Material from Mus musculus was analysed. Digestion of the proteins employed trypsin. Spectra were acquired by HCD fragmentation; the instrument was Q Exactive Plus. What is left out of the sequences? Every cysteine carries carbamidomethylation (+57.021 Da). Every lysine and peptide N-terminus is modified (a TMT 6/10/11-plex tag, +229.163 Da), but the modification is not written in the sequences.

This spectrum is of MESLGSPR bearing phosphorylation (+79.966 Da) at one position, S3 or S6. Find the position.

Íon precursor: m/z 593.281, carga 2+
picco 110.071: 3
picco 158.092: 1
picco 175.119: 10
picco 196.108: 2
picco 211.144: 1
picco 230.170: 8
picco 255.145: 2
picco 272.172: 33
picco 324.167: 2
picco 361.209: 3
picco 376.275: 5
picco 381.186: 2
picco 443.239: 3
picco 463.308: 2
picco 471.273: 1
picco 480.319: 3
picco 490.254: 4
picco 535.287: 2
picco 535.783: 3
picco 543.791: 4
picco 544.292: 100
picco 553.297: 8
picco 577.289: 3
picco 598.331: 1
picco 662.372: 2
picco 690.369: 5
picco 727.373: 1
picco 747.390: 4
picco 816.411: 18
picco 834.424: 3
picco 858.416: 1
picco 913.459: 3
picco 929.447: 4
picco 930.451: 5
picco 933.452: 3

Checked against b(3) at 577.289, b(4) at 690.369 and b(5) at 747.390: S6 fits, no fit for S3. S6 carries the modification: MESLGS[+79.9663]PR.

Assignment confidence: confident
Interpreted peaks: 175.119 [y(1)]; 272.172 [y(2)]; 361.209 [b(1)]; 490.254 [b(2)]; 577.289 [b(3)]; 690.369 [b(4)]; 747.390 [b(5)]; 158.092 [y(1)-NH3]; 255.145 [y(2)-NH3]; 598.331 [y(6)-H3PO4]; 727.373 [y(7)-H3PO4]; 816.411 [b(6)-H3PO4]; 913.459 [b(7)-H3PO4]; 662.372 [a(4)]; 544.292 [precursor-H3PO4++]; 230.170 [whole tag]